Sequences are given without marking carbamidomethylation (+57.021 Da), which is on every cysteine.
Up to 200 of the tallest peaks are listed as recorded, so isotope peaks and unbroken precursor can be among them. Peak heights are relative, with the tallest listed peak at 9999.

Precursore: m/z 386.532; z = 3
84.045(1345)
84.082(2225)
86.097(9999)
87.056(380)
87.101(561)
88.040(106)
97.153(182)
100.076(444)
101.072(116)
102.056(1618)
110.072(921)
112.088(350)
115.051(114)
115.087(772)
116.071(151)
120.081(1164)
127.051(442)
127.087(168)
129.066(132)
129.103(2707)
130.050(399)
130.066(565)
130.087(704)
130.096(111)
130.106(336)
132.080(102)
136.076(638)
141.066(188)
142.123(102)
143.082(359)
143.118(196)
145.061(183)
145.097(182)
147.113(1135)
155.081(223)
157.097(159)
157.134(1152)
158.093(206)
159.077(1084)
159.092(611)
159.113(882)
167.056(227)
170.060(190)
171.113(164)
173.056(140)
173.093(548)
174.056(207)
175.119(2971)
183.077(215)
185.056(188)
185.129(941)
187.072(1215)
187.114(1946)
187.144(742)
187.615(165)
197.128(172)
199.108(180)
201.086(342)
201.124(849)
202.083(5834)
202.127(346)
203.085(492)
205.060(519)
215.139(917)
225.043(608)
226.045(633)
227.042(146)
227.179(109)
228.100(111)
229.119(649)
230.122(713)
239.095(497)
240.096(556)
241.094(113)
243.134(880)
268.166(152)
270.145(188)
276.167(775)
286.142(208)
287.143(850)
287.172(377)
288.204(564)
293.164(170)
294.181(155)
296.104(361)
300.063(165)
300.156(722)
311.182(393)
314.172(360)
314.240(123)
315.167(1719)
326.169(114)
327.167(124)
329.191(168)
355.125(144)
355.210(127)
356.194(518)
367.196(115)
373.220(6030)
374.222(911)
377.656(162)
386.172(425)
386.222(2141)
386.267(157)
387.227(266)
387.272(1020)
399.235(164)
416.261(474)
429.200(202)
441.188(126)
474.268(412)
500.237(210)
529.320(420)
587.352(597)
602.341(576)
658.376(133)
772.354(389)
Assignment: DALEAEGVPTR (confidence 0.99)
Molecular formula: C48H80N14O19
Calculated monoisotopic mass: 1156.5724 Da
Intensity explained: 39%
Bond coverage: 7 of 10
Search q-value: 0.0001
Protein match: Transketolase (Pden_1275, A1B1I6)
Protein's organism: Paracoccus denitrificans
Peaks accounted for:
- 84.05: E-H2O immonium
- 86.10: L/I immonium
- 87.10: L/I immonium isotope
- 88.04: a1
- 102.06: E immonium
- 112.09: R-NH3 immonium
- 158.09: y1-NH3
- 159.08: a2
- 175.12: y1
- 187.07: b2
- 187.11: y3++
- 187.62: y3++ isotope
- 276.17: y2
- 286.14: internal EGV
- 300.16: b3
- 314.17: internal ALE
- 355.21: y3-H2O
- 356.19: y3-NH3
- 373.22: y3
- 374.22: y3 isotope
- 429.20: b4
- 500.24: b5

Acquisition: Sample source (organism): Paracoccus denitrificans PD1222. Sample conditions: strain: PD1222; material: cells; time: mid-exponential phase; extract: SDS lysate, tryptic peptides (SP3). The protease used was trypsin. These spectra were measured on Q Exactive.